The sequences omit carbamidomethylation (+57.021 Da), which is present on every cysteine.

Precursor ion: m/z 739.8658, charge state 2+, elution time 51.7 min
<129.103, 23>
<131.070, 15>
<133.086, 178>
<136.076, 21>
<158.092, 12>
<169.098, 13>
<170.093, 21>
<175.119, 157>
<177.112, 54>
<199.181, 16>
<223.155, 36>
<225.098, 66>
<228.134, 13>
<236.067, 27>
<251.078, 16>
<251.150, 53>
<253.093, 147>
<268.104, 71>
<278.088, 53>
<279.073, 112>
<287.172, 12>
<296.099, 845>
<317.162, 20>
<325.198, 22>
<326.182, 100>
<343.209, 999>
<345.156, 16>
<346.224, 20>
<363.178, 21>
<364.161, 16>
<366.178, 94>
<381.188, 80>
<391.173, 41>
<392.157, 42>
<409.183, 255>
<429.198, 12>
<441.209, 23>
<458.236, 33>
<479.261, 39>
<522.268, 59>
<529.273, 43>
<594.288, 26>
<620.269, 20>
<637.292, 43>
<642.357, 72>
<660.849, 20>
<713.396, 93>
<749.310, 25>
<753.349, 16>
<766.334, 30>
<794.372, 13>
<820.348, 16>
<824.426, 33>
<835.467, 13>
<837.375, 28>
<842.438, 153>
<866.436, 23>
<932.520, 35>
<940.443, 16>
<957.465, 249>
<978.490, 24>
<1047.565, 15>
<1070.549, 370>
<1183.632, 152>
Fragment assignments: 158.092 y1-NH3 | 169.098 int PA | 175.119 y1 | 223.155 int HL-CO | 251.150 int HL | 268.104 a2 | 278.088 b2-H2O | 296.099 b2 | 325.198 y3-H2O | 326.182 y3-NH3 | 343.209 y3 | 381.188 a3 | 391.173 b3-H2O | 409.183 b3 | 429.198 int LDEA | 441.209 y4-NH3 | 458.236 y4 | 479.261 int HLLD | 522.268 b4 | 529.273 y5 | 637.292 b5 | 642.357 y6 | 660.849 y12++ | 713.396 y7 | 766.334 b6 | 824.426 y8-H2O | 837.375 b7 | 842.438 y8 | 940.443 y9-NH3 | 957.465 y9 | 1070.549 y10 | 1183.632 y11
First choice: (+43.01)-DHLLDEALADPAR - 0.99
Modifications: carbamylation on the N-terminus; Molecular formula: C62H99N19O23; Intensity explained: 78%; Bond coverage: 11 of 12; Protein match: Xaa-Pro dipeptidase (PEPD, P12955); Organism: Homo sapiens; Precursor neutral mass: 1477.717 Da; Stretches of unproven order: P11-A12

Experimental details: The sample was sourced from Homo sapiens. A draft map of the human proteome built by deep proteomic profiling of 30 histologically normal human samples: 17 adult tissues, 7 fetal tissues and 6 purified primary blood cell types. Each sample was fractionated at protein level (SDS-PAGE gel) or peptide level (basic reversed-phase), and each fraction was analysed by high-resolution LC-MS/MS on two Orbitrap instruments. Conditions of this sample: clinical group: histologically normal; time: adult; material: monocytes; extract: basic reversed-phase peptide fractionation; method: basic reversed-phase fractionation, LTQ Orbitrap Elite; fraction: 23. Acquired with HCD fragmentation.